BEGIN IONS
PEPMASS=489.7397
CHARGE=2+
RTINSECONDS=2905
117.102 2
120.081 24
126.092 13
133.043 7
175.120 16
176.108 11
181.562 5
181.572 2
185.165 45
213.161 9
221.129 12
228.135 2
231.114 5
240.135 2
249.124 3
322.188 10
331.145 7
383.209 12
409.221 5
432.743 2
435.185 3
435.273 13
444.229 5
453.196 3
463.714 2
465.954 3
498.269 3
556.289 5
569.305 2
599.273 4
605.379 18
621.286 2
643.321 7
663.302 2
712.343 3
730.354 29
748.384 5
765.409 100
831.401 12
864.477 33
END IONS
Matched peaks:
ion	m/z
y6	730.354
F immonium	120.081
y1	175.120
y7	831.401
a2	221.129
y5	643.321
y4	556.289
y3	409.221
b2-H2O	231.114
b2	249.124
y6-H2O	712.343
First choice: FTSSFFSR
Estimated probability: 98%
Modifications: none; Chemical formula: C46H63N11O13; Precursor mass error: +4.3 ppm; Share of listed intensity explained: 27%; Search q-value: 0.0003; Source protein: Meiotic sister-chromatid recombination protein 3 (MSC3, Q05812); Protein positions: 411-418; Organism: Saccharomyces cerevisiae; Neutral mass: 977.465 Da

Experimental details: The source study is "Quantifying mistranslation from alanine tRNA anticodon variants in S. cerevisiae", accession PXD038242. The biological material was derived from Saccharomyces cerevisiae. Sample details: material: cells; medium: medium lacking leucine and uracil. Proteolysis: trypsin. MS/MS on Orbitrap Eclipse, fragmentation by HCD.